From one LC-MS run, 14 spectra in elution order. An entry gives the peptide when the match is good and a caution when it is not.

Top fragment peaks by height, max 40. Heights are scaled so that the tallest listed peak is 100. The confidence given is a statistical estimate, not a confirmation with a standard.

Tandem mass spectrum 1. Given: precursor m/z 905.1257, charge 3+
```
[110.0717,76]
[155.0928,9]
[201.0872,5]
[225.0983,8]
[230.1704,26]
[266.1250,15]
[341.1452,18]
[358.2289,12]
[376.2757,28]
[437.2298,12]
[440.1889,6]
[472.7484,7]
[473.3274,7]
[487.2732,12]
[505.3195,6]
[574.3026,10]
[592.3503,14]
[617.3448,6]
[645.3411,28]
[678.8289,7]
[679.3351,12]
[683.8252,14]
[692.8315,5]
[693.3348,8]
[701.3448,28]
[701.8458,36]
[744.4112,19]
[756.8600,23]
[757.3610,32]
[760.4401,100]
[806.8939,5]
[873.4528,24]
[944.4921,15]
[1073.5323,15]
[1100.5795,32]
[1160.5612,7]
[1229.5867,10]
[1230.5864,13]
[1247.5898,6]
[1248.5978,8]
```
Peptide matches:
1. (tmt)-QESAVEAESSHQVPQDPASEK(tmt) at M+2: 0.99
Modified residues: a TMT 6/10/11-plex tag on the N-terminus and a TMT 6/10/11-plex tag on K21; Species: Mus musculus
Fragment ions:
- 760.4401: y5
- 110.0717: immonium H
- 757.3610: b12++ M+1
- 1100.5795: y8
- 645.3411: b4
- 376.2757: y1
- 230.1704: tag ion
- 873.4528: b6
- 756.8600: b12++
- 744.4112: b5
- 341.1452: PQD internal
- 1073.5323: b8
- 944.4921: b7
- 266.1250: HQ internal
- 683.8252: b11-H2O++
- 592.3503: y3
- 1230.5864: b10-H2O M+1
- 487.2732: b2
- 358.2289: b1
- 574.3026: b3
- 1229.5867: b10-H2O
- 225.0983: SH internal
- 693.3348: b11++ M+1
- 1248.5978: b10 M+1
- 1160.5612: b9
- 505.3195: y2
- 440.1889: SSHQ internal
- 617.3448: a4
- 1247.5898: b10
- 201.0872: EA internal
- 692.8315: b11++

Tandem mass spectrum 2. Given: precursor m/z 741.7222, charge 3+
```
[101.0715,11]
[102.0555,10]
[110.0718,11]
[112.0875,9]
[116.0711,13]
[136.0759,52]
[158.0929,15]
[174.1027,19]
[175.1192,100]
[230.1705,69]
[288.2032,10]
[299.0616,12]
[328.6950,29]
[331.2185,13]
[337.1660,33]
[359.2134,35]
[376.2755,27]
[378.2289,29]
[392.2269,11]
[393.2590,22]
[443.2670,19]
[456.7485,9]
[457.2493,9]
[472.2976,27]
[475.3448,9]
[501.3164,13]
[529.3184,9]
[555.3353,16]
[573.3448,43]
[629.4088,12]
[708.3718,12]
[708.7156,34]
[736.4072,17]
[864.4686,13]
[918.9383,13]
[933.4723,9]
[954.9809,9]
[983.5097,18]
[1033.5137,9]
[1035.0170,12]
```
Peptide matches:
1. (tmt)-ELTYQTEEDRK(succ)NVLR: 0.60
Fragment ions:
- 175.1192: y1
- 230.1705: tag ion
- 136.0759: immonium Y
- 573.3448: b3
- 359.2134: b1
- 472.2976: b2
- 443.2670: y6++
- 736.4072: b4
- 555.3353: b3-H2O
- 158.0929: y1-NH3
- 918.9383: b12++
- 331.2185: a1
- 501.3164: y4
- 864.4686: b5
- 101.0715: immonium Q
- 102.0555: immonium E
- 288.2032: y2
- 112.0875: immonium R-NH3

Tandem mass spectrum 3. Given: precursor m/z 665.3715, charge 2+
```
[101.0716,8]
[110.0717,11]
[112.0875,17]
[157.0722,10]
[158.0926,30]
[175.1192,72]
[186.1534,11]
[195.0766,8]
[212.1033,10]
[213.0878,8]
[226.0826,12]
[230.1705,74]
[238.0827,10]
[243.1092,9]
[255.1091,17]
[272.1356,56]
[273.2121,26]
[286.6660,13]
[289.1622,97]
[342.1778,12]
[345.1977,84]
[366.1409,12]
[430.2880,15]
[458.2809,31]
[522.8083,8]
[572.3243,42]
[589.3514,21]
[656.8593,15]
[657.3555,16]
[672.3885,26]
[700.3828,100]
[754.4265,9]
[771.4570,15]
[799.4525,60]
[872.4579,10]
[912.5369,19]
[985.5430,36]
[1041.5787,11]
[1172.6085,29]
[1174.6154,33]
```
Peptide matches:
1. (tmt)-DLNQVIENR: 0.99
Modified residues: a TMT 6/10/11-plex tag on the N-terminus; Species: Mus musculus
Fragment ions:
- 700.3828: b4
- 289.1622: y2
- 345.1977: b1
- 230.1705: tag ion
- 175.1192: y1
- 799.4525: b5
- 272.1356: y2-NH3
- 572.3243: b3
- 985.5430: y8
- 458.2809: b2
- 158.0926: y1-NH3
- 672.3885: a4
- 912.5369: b6
- 112.0875: immonium R-NH3
- 657.3555: parent-NH3++ M+1
- 430.2880: a2
- 771.4570: a5
- 656.8593: parent-NH3++
- 342.1778: NQV internal
- 1041.5787: b7
- 872.4579: y7
- 243.1092: NQ internal
- 101.0716: immonium Q

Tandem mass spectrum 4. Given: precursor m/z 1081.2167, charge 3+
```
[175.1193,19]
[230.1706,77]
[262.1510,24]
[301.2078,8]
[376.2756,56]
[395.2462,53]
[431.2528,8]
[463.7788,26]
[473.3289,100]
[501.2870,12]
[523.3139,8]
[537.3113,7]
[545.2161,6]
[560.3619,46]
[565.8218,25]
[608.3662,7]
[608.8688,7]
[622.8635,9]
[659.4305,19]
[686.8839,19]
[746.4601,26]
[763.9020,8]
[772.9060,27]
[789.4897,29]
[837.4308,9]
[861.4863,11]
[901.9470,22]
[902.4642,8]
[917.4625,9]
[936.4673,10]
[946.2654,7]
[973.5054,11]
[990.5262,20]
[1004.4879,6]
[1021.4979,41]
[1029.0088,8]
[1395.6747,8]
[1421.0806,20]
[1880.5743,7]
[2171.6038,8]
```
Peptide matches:
1. (tmt)-SK(tmt)DHFGLEGDEESTM(ox)LEDSVSPK(tmt) at M+1: 0.99
Modified residues: a TMT 6/10/11-plex tag on the N-terminus, a TMT 6/10/11-plex tag on K2, oxidation on M15 and a TMT 6/10/11-plex tag on K23; Species: Mus musculus
Fragment ions:
- 473.3289: y2
- 230.1706: tag ion
- 376.2756: y1
- 395.2462: b3++
- 560.3619: y3
- 789.4897: b3
- 772.9060: b10++
- 463.7788: b4++
- 746.4601: y5
- 565.8218: b6++
- 901.9470: b12++
- 990.5262: y7
- 686.8839: b8++
- 659.4305: y4
- 973.5054: y7-NH3
- 861.4863: y6
- 936.4673: b13-H2O++
- 837.4308: b11++
- 431.2528: y6++
- 763.9020: b10-H2O++
- 537.3113: b5++

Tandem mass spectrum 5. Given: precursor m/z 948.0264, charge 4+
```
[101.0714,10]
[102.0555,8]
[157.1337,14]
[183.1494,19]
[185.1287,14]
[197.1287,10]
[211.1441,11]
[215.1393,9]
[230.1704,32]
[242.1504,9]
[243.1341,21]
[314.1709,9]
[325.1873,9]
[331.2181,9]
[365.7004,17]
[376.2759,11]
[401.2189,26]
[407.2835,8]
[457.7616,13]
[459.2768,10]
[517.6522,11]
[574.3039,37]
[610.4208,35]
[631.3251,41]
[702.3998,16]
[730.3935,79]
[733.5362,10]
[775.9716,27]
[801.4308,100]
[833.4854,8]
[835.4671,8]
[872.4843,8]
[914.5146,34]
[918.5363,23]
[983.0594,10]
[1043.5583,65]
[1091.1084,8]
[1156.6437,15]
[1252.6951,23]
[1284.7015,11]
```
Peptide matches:
1. (tmt)-TQDGVALEIQPLNSQEGLDSEDK(tmt)EK(tmt)K(tmt) at M+1: 0.99
Modified residues: a TMT 6/10/11-plex tag on the N-terminus, a TMT 6/10/11-plex tag on K23, a TMT 6/10/11-plex tag on K25 and a TMT 6/10/11-plex tag on K26; Species: Mus musculus
Fragment ions:
- 801.4308: b6
- 730.3935: b5
- 1043.5583: b8
- 631.3251: b4
- 574.3039: b3
- 610.4208: y4++
- 914.5146: b7
- 230.1704: tag ion
- 775.9716: y7++
- 1252.6951: y16++
- 918.5363: y10++
- 243.1341: LE internal
- 183.1494: PL-CO internal
- 702.3998: a5
- 1156.6437: b9
- 157.1337: AL-CO internal
- 185.1287: AL internal
- 1284.7015: b10
- 211.1441: PL internal
- 517.6522: y7+++
- 376.2759: y1
- 983.0594: y11++
- 733.5362: y2
- 101.0714: immonium Q
- 459.2768: b2
- 242.1504: IQ internal
- 314.1709: ALE internal
- 325.1873: PLN internal
- 331.2181: b1
- 215.1393: LE-CO internal
- 407.2835: y4+++
- 102.0555: immonium E
- 835.4671: y16+++
- 833.4854: y8++

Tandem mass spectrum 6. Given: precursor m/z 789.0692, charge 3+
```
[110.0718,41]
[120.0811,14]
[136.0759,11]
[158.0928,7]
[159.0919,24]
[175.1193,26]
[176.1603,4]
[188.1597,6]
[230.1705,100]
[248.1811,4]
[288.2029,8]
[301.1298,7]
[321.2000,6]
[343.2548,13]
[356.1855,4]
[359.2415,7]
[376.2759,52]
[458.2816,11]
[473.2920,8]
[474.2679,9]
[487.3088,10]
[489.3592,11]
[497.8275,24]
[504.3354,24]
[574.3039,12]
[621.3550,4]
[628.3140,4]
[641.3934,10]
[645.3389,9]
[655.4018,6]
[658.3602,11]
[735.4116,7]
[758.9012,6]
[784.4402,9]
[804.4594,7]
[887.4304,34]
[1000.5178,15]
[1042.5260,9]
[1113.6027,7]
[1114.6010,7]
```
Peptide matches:
1. (tmt)-IAEN(deam)NDLLWM(ox)DYHQK(tmt): 0.80
2. (tmt)-IAEN(deam)NDLLW(ox)MDYHQK(tmt): 0.15
These differ only in where the modification sits.
Species: Mus musculus
Fragment ions (first sequence):
- 230.1705: tag ion
- 376.2759: y1
- 110.0718: immonium H
- 887.4304: b6
- 159.0919: immonium W
- 504.3354: y2
- 1000.5178: b7
- 343.2548: b1
- 136.0759: immonium Y
- 658.3602: b4
- 487.3088: y2-NH3
- 641.3934: y3
- 1114.6010: b8 M+1
- 804.4594: y4
- 1113.6027: b8
- 301.1298: YH internal
- 321.2000: y3++

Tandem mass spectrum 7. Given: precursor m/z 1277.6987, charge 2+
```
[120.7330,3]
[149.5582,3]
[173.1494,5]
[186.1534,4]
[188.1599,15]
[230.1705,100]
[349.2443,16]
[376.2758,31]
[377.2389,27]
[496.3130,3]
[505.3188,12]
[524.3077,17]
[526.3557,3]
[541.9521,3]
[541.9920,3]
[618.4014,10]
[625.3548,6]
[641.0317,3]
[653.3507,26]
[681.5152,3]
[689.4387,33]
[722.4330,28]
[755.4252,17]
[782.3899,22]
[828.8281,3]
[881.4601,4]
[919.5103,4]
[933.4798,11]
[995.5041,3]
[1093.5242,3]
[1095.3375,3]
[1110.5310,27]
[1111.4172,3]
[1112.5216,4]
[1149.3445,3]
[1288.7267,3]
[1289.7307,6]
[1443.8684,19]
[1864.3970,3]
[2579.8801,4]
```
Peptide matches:
1. (tmt)-FFEEVNDPAK(tmt)NDALEK(tmt) at M+1: 0.99
Modified residues: a TMT 6/10/11-plex tag on the N-terminus, a TMT 6/10/11-plex tag on K10 and a TMT 6/10/11-plex tag on K16; Species: Mus musculus
Fragment ions:
- 230.1705: tag ion
- 689.4387: y4
- 376.2758: y1
- 722.4330: y9++
- 377.2389: b1
- 1110.5310: b7
- 653.3507: b3
- 782.3899: b4
- 1443.8684: y9
- 524.3077: b2
- 755.4252: PAK(tmt)ND internal
- 349.2443: a1
- 505.3188: y2
- 618.4014: y3
- 625.3548: a3
- 881.4601: b5
- 496.3130: a2
- 526.3557: PAK(tmt) internal
- 995.5041: b6

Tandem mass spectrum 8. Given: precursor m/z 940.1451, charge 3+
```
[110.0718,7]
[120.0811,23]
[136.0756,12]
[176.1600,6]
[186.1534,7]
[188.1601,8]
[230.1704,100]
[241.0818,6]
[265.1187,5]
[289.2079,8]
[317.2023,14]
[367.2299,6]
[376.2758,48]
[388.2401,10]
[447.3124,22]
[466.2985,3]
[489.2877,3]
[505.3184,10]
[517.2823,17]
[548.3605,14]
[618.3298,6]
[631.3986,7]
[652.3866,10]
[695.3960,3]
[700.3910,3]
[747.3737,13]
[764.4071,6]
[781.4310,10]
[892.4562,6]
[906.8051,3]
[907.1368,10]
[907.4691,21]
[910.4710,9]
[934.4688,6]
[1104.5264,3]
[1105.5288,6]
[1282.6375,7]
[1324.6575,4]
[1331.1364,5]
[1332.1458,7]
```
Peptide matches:
1. (tmt)-SAETEK(succ)EMANMK(tmt)EEFEK(tmt): 0.90
Modified residues: a TMT 6/10/11-plex tag on the N-terminus, succinylation on K6, a TMT 6/10/11-plex tag on K12 and a TMT 6/10/11-plex tag on K17; Species: Mus musculus
Fragment ions:
- 230.1704: tag ion
- 376.2758: y1
- 120.0811: immonium F
- 517.2823: b3
- 317.2023: b1
- 747.3737: b5
- 505.3184: y2
- 781.4310: y4
- 652.3866: y3
- 388.2401: b2
- 910.4710: y5
- 289.2079: a1
- 764.4071: y4-NH3
- 618.3298: b4
- 892.4562: y5-H2O
- 934.4688: parent-NH3+++
- 489.2877: a3
- 1104.5264: b7

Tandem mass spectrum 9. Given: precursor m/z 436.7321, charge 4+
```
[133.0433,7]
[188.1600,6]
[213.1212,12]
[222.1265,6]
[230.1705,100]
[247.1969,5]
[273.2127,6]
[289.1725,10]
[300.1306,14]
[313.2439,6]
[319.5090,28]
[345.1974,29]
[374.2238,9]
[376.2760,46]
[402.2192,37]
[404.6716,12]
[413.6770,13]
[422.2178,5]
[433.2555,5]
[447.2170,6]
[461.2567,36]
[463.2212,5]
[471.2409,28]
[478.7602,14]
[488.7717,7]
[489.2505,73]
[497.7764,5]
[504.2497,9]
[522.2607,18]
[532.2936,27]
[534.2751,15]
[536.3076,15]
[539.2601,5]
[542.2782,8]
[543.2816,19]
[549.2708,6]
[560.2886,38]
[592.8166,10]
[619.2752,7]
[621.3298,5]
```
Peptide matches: no reliable match

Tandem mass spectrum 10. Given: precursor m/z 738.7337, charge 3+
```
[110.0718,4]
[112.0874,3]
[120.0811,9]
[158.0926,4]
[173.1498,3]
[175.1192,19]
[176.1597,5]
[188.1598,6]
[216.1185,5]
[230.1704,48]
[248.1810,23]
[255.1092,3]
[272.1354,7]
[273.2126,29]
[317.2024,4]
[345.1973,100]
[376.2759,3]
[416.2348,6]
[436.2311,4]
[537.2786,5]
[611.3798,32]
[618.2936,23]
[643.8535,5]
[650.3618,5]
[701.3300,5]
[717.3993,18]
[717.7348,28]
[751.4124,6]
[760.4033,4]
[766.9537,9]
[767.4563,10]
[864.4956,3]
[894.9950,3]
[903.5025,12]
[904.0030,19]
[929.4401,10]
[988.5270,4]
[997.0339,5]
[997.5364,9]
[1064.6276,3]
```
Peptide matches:
1. (tmt)-N(deam)ASDM(ox)IDK(tmt)LTLTFNR: 0.99
Modified residues: a TMT 6/10/11-plex tag on the N-terminus, deamidation on N1, oxidation on M5 and a TMT 6/10/11-plex tag on K8; Species: Mus musculus
Fragment ions:
- 345.1973: b1
- 230.1704: tag ion
- 611.3798: y8++
- 717.7348: parent-CH4SO+++ M+1
- 618.2936: b4
- 175.1192: y1
- 717.3993: parent-CH4SO+++
- 929.4401: b7-CH4SO
- 120.0811: immonium F
- 272.1354: y2-NH3
- 751.4124: y6
- 416.2348: b2
- 537.2786: y4
- 650.3618: y5
- 701.3300: b5-CH4SO
- 158.0926: y1-NH3
- 436.2311: y3
- 317.2024: a1
- 112.0874: immonium R-NH3
- 864.4956: y7

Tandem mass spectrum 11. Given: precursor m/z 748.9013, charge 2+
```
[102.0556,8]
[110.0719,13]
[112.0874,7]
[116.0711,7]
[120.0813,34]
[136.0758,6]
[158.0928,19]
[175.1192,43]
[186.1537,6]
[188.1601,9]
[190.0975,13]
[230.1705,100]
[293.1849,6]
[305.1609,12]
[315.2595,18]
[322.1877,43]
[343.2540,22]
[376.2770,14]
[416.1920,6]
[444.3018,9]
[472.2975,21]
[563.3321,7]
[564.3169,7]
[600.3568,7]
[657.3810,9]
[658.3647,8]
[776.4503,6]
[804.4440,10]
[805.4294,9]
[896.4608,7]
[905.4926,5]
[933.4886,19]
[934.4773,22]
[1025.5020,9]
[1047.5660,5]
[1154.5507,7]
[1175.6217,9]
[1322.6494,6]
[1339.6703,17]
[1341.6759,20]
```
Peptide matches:
1. (tmt)-LEQ(deam)GFELQFR: 0.50
2. (tmt)-LEQGFELQ(deam)FR: 0.40
These differ only in where the modification sits.
Species: Mus musculus
Fragment ions (first sequence):
- 230.1705: tag ion
- 175.1192: y1
- 322.1877: y2
- 120.0813: immonium F
- 343.2540: b1
- 934.4773: b6
- 472.2975: b2
- 158.0928: y1-NH3
- 315.2595: a1
- 305.1609: y2-NH3
- 805.4294: b5
- 444.3018: a2
- 1025.5020: y8
- 1175.6217: b8
- 102.0556: immonium E
- 658.3647: b4
- 563.3321: y4
- 112.0874: immonium R-NH3
- 896.4608: y7
- 1154.5507: y9
- 1047.5660: b7

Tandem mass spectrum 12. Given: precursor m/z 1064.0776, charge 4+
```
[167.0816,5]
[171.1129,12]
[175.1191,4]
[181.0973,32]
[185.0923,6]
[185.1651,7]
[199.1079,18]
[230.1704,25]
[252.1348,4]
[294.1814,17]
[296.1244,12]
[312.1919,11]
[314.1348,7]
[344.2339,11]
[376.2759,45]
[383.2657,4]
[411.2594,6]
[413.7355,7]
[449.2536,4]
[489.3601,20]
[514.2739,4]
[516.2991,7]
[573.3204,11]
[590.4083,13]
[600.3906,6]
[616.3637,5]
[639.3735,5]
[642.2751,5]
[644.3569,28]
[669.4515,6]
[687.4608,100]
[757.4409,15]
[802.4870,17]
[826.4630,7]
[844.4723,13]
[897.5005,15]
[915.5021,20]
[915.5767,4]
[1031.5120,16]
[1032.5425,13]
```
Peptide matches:
1. (tmt)-NTAGAISAPSESTGTIIC(cam)K(tmt)DEYEAPTIVLDPTIK(tmt) at M+3: 0.90
Modified residues: a TMT 6/10/11-plex tag on the N-terminus, carbamidomethylation on C18, a TMT 6/10/11-plex tag on K19 and a TMT 6/10/11-plex tag on K34; Species: Mus musculus
Fragment ions:
- 687.4608: y4
- 376.2759: y1
- 181.0973: PT-H2O internal
- 644.3569: b5
- 230.1704: tag ion
- 915.5021: b8
- 489.3601: y2
- 199.1079: PT internal
- 294.1814: PTI-H2O internal
- 802.4870: y5
- 897.5005: b8-H2O
- 757.4409: b6
- 844.4723: b7
- 590.4083: y3
- 171.1129: PT-CO internal
- 296.1244: PSE-H2O internal
- 344.2339: y4++
- 573.3204: b4
- 312.1919: PTI internal
- 314.1348: PSE internal
- 826.4630: b7-H2O
- 516.2991: b3
- 411.2594: PTIV internal
- 185.0923: PS internal
- 669.4515: y4-H2O
- 167.0816: PS-H2O internal
- 639.3735: PTIVLD internal
- 616.3637: a5
- 915.5767: y6

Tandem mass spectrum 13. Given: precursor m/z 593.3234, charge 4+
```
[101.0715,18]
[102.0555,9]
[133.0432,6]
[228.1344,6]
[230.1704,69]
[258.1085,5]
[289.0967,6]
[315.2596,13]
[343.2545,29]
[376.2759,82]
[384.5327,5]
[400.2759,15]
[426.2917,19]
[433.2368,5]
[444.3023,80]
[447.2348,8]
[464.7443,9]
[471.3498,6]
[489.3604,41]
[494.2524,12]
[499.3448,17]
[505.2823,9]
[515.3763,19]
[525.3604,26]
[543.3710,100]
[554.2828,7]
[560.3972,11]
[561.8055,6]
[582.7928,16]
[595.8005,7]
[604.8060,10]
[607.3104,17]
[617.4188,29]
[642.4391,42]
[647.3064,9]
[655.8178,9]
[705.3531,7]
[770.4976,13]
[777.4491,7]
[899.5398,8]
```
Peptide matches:
1. (tmt)-ITVVQEVDTVEIC(cam)GALK(tmt) plus a calcium ion in place of two protons (+37.947 Da), site not determined: 0.90
Species: Mus musculus
Fragment ions:
- 543.3710: b3
- 376.2759: y1
- 444.3023: b2
- 230.1704: tag ion
- 642.4391: b4
- 489.3604: y2
- 343.2545: b1
- 617.4188: y4
- 525.3604: b3-H2O
- 426.2917: b2-H2O
- 515.3763: a3
- 101.0715: immonium Q
- 315.2596: a1
- 770.4976: b5
- 560.3972: y3
- 102.0555: immonium E
- 899.5398: b6
- 777.4491: y5
- 289.0967: C(cam)GA internal
- 228.1344: VQ internal
- 133.0432: immonium C(cam)
- 471.3498: y2-H2O
- 258.1085: QE internal

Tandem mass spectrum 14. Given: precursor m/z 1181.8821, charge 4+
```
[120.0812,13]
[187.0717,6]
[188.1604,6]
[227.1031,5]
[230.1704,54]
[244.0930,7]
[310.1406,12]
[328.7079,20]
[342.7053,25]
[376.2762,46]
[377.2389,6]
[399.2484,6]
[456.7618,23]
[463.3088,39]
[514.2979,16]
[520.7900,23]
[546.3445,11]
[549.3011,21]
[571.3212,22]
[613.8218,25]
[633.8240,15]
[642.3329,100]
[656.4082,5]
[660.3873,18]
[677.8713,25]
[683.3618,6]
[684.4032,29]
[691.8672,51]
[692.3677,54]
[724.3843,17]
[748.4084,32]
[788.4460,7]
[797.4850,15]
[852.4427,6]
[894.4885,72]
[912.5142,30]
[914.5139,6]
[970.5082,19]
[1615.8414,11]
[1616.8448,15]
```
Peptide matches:
1. (tmt)-FHGILDQGEGVLIIFDEPPVDK(tmt)TYEAALETIQNM(ox)SK(tmt) at M+3: 0.85
Modified residues: a TMT 6/10/11-plex tag on the N-terminus, a TMT 6/10/11-plex tag on K22, oxidation on M34 and a TMT 6/10/11-plex tag on K36; Species: Mus musculus
Fragment ions:
- 642.3329: b10++
- 692.3677: b11++ M+1
- 230.1704: tag ion
- 691.8672: b11++
- 376.2762: y1
- 463.3088: y2
- 748.4084: b12++
- 912.5142: b6
- 684.4032: b4
- 342.7053: b4++
- 613.8218: b9++
- 520.7900: b7++
- 456.7618: b6++
- 571.3212: b3
- 549.3011: b8++
- 660.3873: y4-CH4SO
- 724.3843: y4
- 514.2979: b2
- 633.8240: b10-NH3++
- 797.4850: b5
- 120.0812: immonium F
- 546.3445: y3-CH4SO
- 788.4460: y5-CH4SO
- 244.0930: DQ internal
- 187.0717: GE internal
- 399.2484: b5++
- 852.4427: y5
- 377.2389: b1
- 227.1031: EP internal
- 656.4082: a4

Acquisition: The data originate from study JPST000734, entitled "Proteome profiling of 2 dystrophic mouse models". The sample derives from Mus musculus. Recorded for this sample: strain: C57BL/6 background; material: tibialis anterior muscle; health: mixed: healthy and Duchenne muscular dystrophy models; time: 80 weeks of age; multiplexed genotypes: wild type, mdx, mdx52 (3 mice each); fraction: IEF fraction 31. The proteins were cleaved with trypsin. MS instrument: Q Exactive | fragmentation: HCD.